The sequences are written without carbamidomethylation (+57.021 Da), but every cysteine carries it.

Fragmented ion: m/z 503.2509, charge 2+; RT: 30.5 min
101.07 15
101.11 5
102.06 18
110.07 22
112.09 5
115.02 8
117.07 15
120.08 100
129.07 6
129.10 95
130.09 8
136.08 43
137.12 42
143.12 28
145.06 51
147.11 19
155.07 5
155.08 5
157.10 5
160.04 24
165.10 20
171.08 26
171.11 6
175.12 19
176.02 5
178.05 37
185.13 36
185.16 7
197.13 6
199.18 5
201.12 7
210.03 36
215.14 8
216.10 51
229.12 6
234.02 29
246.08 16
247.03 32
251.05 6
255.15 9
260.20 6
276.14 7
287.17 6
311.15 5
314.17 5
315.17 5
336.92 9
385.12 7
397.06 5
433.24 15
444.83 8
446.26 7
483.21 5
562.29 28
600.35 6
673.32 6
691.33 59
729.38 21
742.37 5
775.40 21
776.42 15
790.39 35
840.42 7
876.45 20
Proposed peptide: SGAVEETFR(+10.01), high, 99%
Monoisotopic mass: 1004.4802 Da
Mass error: +7.0 ppm
Share of listed intensity explained: 35%
Bond coverage: 6 of 8
Protein match: Hydroxysteroid dehydrogenase-like protein 2 (HSDL2, Q6YN16)
Measured neutral mass: 1004.487 Da
Identified fragments:
102.06: immonium E
117.07: a2
120.08: immonium F
145.06: b2
185.13: y1
216.10: b3
287.17: a4
315.17: b4
433.24: y3
562.29: y4
673.32: y5-H2O
691.33: y5
790.39: y6

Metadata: Recorded for this sample: organism: Homo sapiens; hepatitis C virus; strain: Huh7.5; material: cell lysate streptavidin pull-down; extract: biotinylated proteins, streptavidin enrichment, in-gel trypsin digest. The proteins underwent trypsin digestion. Data were collected with HCD fragmentation on Q Exactive.